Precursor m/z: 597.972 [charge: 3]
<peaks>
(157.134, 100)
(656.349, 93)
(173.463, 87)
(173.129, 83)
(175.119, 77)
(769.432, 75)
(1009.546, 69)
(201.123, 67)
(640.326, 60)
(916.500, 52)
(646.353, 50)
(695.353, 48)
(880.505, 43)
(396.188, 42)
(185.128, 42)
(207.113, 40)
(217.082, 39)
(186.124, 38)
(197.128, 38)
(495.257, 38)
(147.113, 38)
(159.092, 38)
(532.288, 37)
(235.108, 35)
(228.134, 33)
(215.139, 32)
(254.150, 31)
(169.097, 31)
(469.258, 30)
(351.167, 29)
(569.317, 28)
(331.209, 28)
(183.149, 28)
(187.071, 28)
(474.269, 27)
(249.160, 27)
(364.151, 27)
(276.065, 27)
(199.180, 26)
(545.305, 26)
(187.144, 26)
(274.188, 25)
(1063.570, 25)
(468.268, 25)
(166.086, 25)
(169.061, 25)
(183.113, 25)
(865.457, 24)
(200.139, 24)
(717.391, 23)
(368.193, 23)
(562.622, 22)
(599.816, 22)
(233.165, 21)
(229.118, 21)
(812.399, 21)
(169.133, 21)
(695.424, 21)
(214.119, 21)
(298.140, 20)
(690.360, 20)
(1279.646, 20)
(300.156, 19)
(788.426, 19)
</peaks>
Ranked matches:
1) EGLNVSEFFLSTHGVR [99%]
Modifications: none; Formula: C80H122N22O25; Calculated monoisotopic mass: 1790.8951 Da; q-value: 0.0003
Annotation:
<peaks>
(157.134, 100) n/a
(656.349, 93) y(6)
(173.463, 87) n/a
(173.129, 83) n/a
(175.119, 77) y(1)
(769.432, 75) y(7)
(1009.546, 69) n/a
(201.123, 67) n/a
(640.326, 60) y(11)²⁺
(916.500, 52) y(8)
(646.353, 50) n/a
(695.353, 48) n/a
(880.505, 43) n/a
(396.188, 42) b(4)-H2O
(185.128, 42) n/a
(207.113, 40) n/a
(217.082, 39) n/a
(186.124, 38) n/a
(197.128, 38) n/a
(495.257, 38) b(5)-H2O
(147.113, 38) n/a
(159.092, 38) n/a
(532.288, 37) y(9)²⁺
(235.108, 35) n/a
(228.134, 33) n/a
(215.139, 32) n/a
(254.150, 31) n/a
(169.097, 31) n/a
(469.258, 30) n/a
(351.167, 29) n/a
(569.317, 28) y(5)
(331.209, 28) y(3)
(183.149, 28) n/a
(187.071, 28) b(2)
(474.269, 27) n/a
(249.160, 27) n/a
(364.151, 27) internal SEF
(276.065, 27) n/a
(199.180, 26) n/a
(545.305, 26) n/a
(187.144, 26) n/a
(274.188, 25) y(2)
(1063.570, 25) y(9)
(468.268, 25) y(4)
(166.086, 25) n/a
(169.061, 25) b(2)-H2O
(183.113, 25) n/a
(865.457, 24) n/a
(200.139, 24) n/a
(717.391, 23) n/a
(368.193, 23) n/a
(562.622, 22) n/a
(599.816, 22) n/a
(233.165, 21) n/a
(229.118, 21) n/a
(812.399, 21) n/a
(169.133, 21) n/a
(695.424, 21) n/a
(214.119, 21) n/a
(298.140, 20) n/a
(690.360, 20) n/a
(1279.646, 20) y(11)
(300.156, 19) b(3)
(788.426, 19) n/a
</peaks>

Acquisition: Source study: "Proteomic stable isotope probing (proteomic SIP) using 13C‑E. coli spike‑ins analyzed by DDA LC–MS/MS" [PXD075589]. Recorded for this sample: organism: mouse gut microbiome with Escherichia coli spike-in; material: feces peptides spiked with E. coli peptides; treatment: 13C-labeled E. coli peptide spike-in; dose: 2 atom% 13C. The digestion used trypsin. Acquisition: HCD on Orbitrap Fusion.